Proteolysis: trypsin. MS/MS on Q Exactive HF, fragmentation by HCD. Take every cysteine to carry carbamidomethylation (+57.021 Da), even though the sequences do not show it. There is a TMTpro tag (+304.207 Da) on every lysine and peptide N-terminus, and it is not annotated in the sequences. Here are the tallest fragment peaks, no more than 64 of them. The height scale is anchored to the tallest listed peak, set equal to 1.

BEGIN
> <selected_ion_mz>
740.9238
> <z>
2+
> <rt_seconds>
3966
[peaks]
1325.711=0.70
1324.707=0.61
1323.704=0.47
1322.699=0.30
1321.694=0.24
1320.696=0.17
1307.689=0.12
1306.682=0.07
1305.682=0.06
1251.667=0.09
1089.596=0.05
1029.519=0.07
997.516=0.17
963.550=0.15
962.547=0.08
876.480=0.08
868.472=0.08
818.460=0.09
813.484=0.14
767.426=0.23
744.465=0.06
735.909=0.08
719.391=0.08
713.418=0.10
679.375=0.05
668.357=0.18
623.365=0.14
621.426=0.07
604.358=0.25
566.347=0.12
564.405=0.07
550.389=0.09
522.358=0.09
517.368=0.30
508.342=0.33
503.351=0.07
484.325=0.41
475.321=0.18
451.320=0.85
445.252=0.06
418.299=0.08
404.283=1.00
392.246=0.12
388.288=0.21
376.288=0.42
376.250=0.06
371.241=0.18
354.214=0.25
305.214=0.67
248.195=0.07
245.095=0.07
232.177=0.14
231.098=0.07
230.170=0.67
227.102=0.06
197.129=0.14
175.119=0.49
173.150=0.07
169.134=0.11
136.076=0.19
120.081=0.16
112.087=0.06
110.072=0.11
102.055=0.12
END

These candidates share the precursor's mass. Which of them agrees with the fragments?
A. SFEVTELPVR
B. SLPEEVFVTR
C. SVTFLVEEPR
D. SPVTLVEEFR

The answer is SFEVTELPVR, option A. The b and y ions that match come to 10 for A, 3 for B, 3 for C and 3 for D.

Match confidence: high
What each peak is:
  175.12 y1
  371.24 y3
  484.33 y4
  813.48 y7
  1089.60 y9
  392.25 b1
  668.36 b3
  767.43 b4
  868.47 b5
  997.52 b6
  354.21 y3-NH3
  102.06 imm E
  112.09 imm R-NH3
  120.08 imm F
  305.21 cleaved tag